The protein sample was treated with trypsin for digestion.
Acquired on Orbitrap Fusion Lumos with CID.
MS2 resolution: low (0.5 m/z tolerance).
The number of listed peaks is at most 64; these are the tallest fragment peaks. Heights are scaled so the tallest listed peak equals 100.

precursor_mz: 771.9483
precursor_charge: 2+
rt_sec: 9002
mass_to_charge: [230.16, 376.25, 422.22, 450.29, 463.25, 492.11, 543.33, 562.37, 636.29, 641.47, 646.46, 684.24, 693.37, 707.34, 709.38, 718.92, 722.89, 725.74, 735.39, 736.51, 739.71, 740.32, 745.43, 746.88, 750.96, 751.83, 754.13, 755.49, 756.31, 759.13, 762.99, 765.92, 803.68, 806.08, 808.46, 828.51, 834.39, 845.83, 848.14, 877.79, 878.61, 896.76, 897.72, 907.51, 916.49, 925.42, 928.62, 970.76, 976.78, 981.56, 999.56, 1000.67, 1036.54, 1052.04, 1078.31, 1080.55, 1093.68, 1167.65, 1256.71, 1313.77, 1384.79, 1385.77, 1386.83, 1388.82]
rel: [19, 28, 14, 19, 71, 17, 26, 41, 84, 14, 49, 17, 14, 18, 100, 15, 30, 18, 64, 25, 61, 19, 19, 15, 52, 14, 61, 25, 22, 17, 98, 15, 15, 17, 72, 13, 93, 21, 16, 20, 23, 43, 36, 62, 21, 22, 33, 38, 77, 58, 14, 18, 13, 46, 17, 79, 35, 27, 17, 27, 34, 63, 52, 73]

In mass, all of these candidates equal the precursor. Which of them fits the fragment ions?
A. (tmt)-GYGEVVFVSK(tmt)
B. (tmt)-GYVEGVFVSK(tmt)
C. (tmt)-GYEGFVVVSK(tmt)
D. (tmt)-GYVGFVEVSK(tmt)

Option A. Matching b and y ions: 16 for A, 13 for B, 11 for C and 9 for D.

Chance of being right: 0.99
Fragment assignments:
- 376.25: y1+
- 463.25: y2+
- 562.37: y3+
- 709.38: y4+
- 808.46: y5+
- 907.51: y6+
- 1036.54: y7+
- 1093.68: y8+
- 1256.71: y9+
- 450.29: b2+
- 636.29: b4+
- 735.39: b5+
- 834.39: b6+
- 981.56: b7+
- 1080.55: b8+
- 1167.65: b9+
- 422.22: a2+
- 707.34: a5+
- 762.99: prec-H2O++
- 736.51: b5+ 13C